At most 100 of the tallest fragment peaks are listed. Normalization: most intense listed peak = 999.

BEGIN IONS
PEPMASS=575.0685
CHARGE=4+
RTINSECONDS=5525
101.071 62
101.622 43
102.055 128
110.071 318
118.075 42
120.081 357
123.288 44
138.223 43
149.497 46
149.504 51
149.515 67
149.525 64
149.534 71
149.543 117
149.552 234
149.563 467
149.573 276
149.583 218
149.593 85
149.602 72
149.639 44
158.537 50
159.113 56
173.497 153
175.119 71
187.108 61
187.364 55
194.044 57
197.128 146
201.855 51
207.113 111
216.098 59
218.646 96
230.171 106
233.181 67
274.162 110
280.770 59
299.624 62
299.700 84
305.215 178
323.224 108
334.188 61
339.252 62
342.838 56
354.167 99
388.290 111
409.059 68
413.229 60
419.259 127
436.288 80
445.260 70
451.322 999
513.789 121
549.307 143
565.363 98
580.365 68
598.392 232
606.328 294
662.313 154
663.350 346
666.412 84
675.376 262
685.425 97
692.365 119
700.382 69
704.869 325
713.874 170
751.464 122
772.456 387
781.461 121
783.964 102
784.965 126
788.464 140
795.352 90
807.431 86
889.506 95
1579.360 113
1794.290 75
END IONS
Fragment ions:
immonium Q	101.071
immonium H	110.071
immonium F	120.081
VS-CO internal	159.113
VS internal	187.108
NT internal	216.098
y2 2+	299.700
intact tag	305.215
b1	419.259
y1	451.322
b6 2+	513.789
b7 2+	549.307
y2	598.392
b8 2+	606.328
b9 2+	663.350
b3	675.376
y3	685.425
b10 2+	713.874
y4	772.456
b4	788.464
b5	889.506
Call: (tmtpro)-NQQITHANNTVSSFK(tmtpro)
How sure: 99%
Could also be: none
Mods: a TMTpro tag on the N-terminus and a TMTpro tag on K15
Formula: C87[13C]14H163N25[15N]4O31
Protein: Heat shock protein 105 kDa (Hsph1, Q61699)
Position in protein: 54-68
Observed mass: 2296.245 Da
Stretches of unproven order: none

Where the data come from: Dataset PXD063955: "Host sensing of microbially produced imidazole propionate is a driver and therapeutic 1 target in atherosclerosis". The specimen is from Mus musculus. The proteins were cleaved with trypsin. Instrument: Orbitrap Fusion (fragmentation by HCD).